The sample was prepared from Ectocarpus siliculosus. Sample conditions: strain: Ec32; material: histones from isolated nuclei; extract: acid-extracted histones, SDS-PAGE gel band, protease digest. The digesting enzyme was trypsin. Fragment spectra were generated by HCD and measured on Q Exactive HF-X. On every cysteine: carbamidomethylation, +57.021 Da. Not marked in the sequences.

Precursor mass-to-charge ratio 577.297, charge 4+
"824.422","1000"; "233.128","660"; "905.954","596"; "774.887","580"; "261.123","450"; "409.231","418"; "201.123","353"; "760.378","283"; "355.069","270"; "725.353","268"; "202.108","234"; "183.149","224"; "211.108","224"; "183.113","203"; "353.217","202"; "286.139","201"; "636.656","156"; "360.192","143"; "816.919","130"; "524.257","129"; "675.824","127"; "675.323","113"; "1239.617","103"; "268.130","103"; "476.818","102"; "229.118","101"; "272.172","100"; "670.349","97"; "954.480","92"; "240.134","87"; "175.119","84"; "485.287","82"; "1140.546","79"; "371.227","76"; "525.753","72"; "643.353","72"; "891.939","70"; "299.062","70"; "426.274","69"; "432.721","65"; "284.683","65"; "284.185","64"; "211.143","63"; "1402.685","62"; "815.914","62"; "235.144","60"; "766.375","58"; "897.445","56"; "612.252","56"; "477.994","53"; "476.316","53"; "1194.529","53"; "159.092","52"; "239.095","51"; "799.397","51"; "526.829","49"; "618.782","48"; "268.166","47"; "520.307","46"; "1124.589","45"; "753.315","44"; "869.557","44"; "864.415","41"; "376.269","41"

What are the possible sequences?
EVGIPYVVVR[Methyl]PCGLNDDHPR
ID confidence: 99%

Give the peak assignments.
* 175.119 = y1
* 272.172 = y2
* 409.231 = y3
* 524.257 = y4
* 675.824 = y11++
* 725.353 = y12++
* 774.887 = y13++
* 824.422 = y14++
* 905.954 = y15++
* 954.480 = y16++
* 636.656 = y16+++
* 229.118 = b2
* 286.139 = b3
* 766.375 = y13-NH3++
* 815.914 = y14-NH3++
* 897.445 = y15-NH3++
* 211.108 = b2-H2O
* 268.130 = b3-H2O
* 201.123 = a2
* 183.149 = internal-IP-CO
* 211.143 = internal-IP
* 233.128 = internal-PY-CO
* 261.123 = internal-PY
* 268.166 = internal-GIP
* 360.192 = internal-PYV

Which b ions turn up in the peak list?
b2 and b3.

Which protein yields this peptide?
NAD(P)-binding domain-containing protein (Esi_0120_0054, D7FIH3), residues 798 to 817.

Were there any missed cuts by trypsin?
No site was missed.

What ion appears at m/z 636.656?
The peak at m/z 636.656 comes from y16+++, that is, the last 16 residues (PYVVVRPCGLNDDHPR), charge 3+.